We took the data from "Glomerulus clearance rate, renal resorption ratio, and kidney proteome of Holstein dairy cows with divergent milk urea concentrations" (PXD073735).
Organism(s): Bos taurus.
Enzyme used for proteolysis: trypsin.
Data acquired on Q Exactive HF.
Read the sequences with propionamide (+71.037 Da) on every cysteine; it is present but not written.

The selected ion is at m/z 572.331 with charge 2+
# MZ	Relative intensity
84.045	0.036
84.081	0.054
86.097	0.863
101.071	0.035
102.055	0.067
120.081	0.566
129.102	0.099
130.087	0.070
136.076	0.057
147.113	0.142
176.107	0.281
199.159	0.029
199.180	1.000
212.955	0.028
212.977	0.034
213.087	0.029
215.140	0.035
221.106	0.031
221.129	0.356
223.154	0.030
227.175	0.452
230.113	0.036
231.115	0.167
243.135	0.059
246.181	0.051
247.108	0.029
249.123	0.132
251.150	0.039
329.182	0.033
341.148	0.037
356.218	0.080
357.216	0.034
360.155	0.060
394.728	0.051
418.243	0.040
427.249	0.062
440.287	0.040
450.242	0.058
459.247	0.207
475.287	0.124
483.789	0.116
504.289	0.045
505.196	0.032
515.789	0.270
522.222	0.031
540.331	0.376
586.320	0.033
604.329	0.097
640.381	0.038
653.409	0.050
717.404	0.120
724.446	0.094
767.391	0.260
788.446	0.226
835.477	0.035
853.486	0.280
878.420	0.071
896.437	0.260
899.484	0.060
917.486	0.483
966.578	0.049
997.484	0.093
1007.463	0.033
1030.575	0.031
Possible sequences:
- LLEAGRPM[Oxidation]IK | almost certain
Chemical formula: C50H90N14O14S
Calculated mass: 1142.6482 Da
Matched intensity: 64%
Backbone bonds with an ion: 6 of 9
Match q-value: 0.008
Taxon: Bos taurus
Neutral mass: 1142.647 Da
Marked peaks: E-H2O immonium = 84.045, K-NH3 immonium = 84.081, L/I immonium = 86.097, E immonium = 102.055, y1-H2O = 129.102, y1-NH3 = 130.087, y1 = 147.113, a2 = 199.180, LE-CO internal = 215.140, b2 = 227.175, LE internal = 243.135, b3 = 356.218, y7 2+ = 394.728, b4 = 427.249, y4-CH4SO = 440.287, y8-H2O 2+ = 450.242, y8 2+ = 459.247, y9-CH4SO 2+ = 483.789, y4 = 504.289, y9 2+ = 515.789, precursor-CH4SO 2+ = 540.331, b6 = 640.381, y6-CH4SO = 653.409, y6 = 717.404, y7-CH4SO = 724.446, y7 = 788.446, y8-CH4SO = 853.486, y8-H2O = 899.484, y8 = 917.486, y9-CH4SO = 966.578, y9 = 1030.575